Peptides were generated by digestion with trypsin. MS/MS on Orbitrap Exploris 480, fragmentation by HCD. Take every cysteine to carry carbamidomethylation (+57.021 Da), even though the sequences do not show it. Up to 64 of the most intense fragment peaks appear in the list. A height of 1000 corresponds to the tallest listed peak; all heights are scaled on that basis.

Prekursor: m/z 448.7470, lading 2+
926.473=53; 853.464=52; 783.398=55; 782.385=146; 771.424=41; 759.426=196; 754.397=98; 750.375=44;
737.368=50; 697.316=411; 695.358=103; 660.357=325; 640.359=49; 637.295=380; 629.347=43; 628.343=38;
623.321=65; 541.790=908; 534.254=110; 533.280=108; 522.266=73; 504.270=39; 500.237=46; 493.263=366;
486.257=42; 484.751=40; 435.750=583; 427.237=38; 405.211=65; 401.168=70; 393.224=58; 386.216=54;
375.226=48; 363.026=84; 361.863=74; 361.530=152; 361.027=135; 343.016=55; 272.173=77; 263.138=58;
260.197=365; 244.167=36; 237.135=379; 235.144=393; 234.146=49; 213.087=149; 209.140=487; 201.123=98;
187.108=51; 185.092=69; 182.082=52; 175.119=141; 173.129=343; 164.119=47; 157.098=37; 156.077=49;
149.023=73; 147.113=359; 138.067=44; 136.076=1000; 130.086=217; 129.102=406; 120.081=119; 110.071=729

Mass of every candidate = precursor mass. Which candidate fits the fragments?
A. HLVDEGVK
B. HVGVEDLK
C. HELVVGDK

Choose B, HVGVEDLK. b and y ions matched in the spectrum: 3 for A, 11 for B and 3 for C.

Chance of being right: 99%
Annotation:
110.07,immonium H
209.14,a2+
129.10,y1-H2O+
637.30,b6+
237.14,b2+
260.20,y2+
147.11,y1+
660.36,y6+
130.09,y1-NH3+
759.43,y7+
522.27,b5+
401.17,GVED internal
393.22,b4+
375.23,y3+
750.38,b7+
486.26,y4-H2O+
504.27,y4+